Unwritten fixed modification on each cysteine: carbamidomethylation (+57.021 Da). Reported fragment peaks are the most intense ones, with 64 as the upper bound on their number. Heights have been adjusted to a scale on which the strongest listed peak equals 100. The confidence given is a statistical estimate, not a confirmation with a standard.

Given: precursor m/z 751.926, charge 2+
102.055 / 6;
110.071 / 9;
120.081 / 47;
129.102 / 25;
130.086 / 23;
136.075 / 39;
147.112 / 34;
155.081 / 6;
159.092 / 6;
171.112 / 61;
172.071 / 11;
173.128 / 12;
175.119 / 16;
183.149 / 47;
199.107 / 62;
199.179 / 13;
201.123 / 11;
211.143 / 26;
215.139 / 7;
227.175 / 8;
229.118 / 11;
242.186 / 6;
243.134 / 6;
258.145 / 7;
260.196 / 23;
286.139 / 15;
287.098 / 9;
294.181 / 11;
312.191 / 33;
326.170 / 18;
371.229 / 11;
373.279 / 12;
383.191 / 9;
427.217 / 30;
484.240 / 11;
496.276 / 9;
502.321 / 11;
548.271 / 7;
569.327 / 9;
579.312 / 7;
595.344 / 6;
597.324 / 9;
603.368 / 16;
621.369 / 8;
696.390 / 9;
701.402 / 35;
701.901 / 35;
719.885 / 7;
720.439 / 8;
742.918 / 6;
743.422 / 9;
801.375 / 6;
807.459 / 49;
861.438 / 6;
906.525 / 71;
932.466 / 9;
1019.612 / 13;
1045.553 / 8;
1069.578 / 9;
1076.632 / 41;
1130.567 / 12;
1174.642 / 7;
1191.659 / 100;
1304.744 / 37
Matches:
1. TPLN(deam)GIVGFTEILK: 50%
2. TPLN(deam)GIVGFTELLK: 50%
Leucine and isoleucine cannot be told apart here.
Observed mass: 1501.837 Da
Annotated peaks (first sequence):
102.055,Imm-E
120.081,Imm-F
129.102,y_1-H2O
130.086,y_1-NH3
147.112,y_1
171.112,a_2
183.149,int PL-CO
199.107,b_2
199.179,int IL-CO
201.123,int LN(deam)-CO
211.143,int PL
215.139,int EI-CO
227.175,int IL
229.118,int LN(deam)
242.186,y_2-H2O
243.134,int EI
260.196,y_2
286.139,int LN(deam)G
294.181,b_3-H2O
312.191,b_3
326.170,int PLN(deam)
373.279,y_3
383.191,int PLN(deam)G
427.217,b_4
484.240,b_5
496.276,int PLN(deam)GI
502.321,y_4
569.327,a_6
579.312,b_6-H2O
595.344,int PLN(deam)GIV
597.324,b_6
603.368,y_5
696.390,b_7
701.402,y_13++
701.901,y_13++ M+1
742.918,precursor-H2O++
743.422,precursor-H2O++ M+1
807.459,y_7
906.525,y_8
1019.612,y_9
1076.632,y_10
1130.567,b_11
1174.642,y_11-NH3
1191.659,y_11
1304.744,y_12

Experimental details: Experimental condition: organism: microbial mat metagenome (Epsilon- and Gammaproteobacteria); material: filamentous microbial biofilm; setting: shallow-water marine gas vent, about 3 m depth; extract: total protein, Laemmli buffer and urea, in-gel trypsin digest; method: label-free nanoLC-MS/MS, C18, Q Exactive HF, data-dependent acquisition. The proteins had been digested by trypsin.